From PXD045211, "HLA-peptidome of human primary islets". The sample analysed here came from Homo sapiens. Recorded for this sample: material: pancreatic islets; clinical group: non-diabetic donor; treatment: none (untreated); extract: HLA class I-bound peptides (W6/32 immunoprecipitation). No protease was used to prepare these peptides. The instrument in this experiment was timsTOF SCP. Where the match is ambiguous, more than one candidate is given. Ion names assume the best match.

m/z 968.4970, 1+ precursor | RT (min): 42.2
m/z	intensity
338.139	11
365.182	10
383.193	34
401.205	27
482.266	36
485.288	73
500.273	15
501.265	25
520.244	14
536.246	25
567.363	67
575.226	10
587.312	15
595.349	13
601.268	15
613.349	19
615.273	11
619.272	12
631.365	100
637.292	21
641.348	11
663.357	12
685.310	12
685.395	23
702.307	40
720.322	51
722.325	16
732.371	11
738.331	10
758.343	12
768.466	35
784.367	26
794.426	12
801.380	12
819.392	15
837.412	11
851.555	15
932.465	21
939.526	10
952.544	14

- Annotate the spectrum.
  y6 at 631.365; y7 +Y at 794.426; b3 +SSY at 338.139; b5 +PT at 536.246; b6 +T at 637.292; b7 +T at 738.331; b8 +V at 837.412; y6-H2O at 613.349; b6-H2O at 619.272; b7-H2O at 720.322; b8-H2O at 819.392; int. PTTT at 401.205; int. PTTTV at 500.273

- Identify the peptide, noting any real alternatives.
  SSYPTTTVL - very strong, 99%

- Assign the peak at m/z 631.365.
  The peak at m/z 631.365 belongs to y6, i.e. the last 6 residues (PTTTVL), charge 1+.